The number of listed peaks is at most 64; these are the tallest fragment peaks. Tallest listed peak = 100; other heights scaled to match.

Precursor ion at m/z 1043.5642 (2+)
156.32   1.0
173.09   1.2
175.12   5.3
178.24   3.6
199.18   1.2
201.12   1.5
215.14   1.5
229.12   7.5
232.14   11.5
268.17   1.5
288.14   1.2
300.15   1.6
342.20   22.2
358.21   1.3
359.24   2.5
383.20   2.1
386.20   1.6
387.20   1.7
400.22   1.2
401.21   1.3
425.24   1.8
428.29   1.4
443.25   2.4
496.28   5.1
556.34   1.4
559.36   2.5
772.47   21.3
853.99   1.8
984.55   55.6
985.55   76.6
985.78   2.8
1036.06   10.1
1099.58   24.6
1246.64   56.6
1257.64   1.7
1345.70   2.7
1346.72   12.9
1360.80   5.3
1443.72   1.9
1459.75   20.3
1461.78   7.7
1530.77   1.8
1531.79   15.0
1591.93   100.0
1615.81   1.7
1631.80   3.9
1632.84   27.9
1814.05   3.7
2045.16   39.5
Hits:
- LDIITANVFDPDNVTVLAR [95%]
Modified residues: none
Elemental formula: C93H152N24O30
Error: +1.5 ppm
Cleavages seen: 11 of 18
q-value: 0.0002
Observed mass: 2085.114 Da
Order not fixed by the main ion series: L1-D2, I4-T5, N7-V8, P11-D12, N13-V14, T15-V16, L17-A18
Fragment ions: y1 175.12, a2 201.12, b2 229.12, b3 342.20, y3 359.24, internal TANV 386.20, internal ITAN 400.22, b5 556.34, y5 559.36, y7 772.47, y9 984.55, y10 1099.58, y11 1246.64, y13 1459.75

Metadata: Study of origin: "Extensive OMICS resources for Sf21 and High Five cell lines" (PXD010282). Species listed for the study: Spodoptera frugiperda and Trichoplusia ni. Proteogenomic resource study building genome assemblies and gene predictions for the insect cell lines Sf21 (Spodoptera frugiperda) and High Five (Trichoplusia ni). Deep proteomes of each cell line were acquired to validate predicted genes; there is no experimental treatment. Protease used: trypsin. Note that fragments of known charge are reported as if singly charged.